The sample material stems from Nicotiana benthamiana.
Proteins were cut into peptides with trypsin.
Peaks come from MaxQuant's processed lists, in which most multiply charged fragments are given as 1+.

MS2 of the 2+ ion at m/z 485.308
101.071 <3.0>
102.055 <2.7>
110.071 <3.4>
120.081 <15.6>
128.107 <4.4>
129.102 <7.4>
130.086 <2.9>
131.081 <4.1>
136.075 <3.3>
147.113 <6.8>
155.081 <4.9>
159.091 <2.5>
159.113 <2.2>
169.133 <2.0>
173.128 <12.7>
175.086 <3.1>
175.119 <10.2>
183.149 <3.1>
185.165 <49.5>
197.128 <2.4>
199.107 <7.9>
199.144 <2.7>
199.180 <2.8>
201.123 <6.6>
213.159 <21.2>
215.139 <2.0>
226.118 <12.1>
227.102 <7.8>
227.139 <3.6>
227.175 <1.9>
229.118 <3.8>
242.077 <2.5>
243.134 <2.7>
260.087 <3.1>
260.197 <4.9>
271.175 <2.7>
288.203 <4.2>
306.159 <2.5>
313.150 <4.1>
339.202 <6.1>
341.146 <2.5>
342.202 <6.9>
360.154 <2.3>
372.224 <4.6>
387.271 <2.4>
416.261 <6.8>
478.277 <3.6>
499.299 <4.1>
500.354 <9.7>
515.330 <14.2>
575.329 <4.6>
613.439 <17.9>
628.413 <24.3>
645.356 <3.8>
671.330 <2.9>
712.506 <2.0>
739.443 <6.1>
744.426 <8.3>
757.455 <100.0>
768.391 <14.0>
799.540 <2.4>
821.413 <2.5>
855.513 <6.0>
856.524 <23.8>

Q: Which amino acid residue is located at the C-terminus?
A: That is arginine (R).

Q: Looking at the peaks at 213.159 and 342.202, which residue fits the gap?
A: The gap is 129.043, which matches glutamate (E), residue mass 129.043.

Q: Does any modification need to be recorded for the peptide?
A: Modifications to report: none.

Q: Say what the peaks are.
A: y1 +R at 175.12, y2 +L at 288.20, y3 +Q at 416.26, y4 +V at 515.33, y5 +L at 628.41, y6 +E at 757.46, y7 +V at 856.52, b2 +IV at 213.16, b3 +E at 342.20, y2-NH3 at 271.18, y6-H2O at 739.44, a2 at 185.17, int. VE-CO at 201.12, int. EL-CO at 215.14, int. VE at 229.12, int. EL at 243.13, Q immonium at 101.07, E immonium at 102.06

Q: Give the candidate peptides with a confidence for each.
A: IVELVQLR
Conf.: 0.99

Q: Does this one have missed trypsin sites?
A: Zero.